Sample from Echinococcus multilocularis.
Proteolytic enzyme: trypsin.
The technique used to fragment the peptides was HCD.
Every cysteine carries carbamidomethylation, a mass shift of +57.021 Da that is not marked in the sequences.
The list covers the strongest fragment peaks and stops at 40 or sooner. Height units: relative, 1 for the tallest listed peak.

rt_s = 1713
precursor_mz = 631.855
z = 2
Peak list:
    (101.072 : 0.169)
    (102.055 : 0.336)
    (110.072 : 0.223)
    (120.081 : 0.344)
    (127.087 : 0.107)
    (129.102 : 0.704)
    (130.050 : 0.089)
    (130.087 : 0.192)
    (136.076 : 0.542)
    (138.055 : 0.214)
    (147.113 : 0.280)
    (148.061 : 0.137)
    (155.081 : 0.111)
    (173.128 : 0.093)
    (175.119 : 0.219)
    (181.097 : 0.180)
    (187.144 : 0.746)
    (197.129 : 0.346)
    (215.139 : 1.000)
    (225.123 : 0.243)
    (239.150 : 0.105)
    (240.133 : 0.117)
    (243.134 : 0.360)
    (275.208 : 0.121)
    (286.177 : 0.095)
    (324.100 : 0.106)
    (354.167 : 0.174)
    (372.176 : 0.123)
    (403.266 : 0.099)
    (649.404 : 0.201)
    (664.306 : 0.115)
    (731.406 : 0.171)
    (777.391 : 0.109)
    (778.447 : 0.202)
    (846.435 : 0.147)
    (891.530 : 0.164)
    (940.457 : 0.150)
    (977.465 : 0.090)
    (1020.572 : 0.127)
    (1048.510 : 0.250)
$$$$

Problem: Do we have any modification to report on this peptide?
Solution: No.

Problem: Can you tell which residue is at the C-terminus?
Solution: That is lysine (K).

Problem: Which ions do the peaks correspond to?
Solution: 147.113: y1 | 275.208: y2 | 403.266: y3 | 649.404: y5 | 778.447: y6 | 891.530: y7 | 1020.572: y8 | 243.134: b2 | 372.176: b3 | 129.102: y1-H2O | 130.087: y1-NH3 | 225.123: b2-H2O | 354.167: b3-H2O | 102.055: a1 | 215.139: a2 | 101.072: imm(Q) | 120.081: imm(F)

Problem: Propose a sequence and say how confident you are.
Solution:
- ELELEFVQKK (confidence 0.99)

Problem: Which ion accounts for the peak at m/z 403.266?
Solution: The peak at m/z 403.266 comes from y3, that is, the last 3 residues (QKK), charge 1+.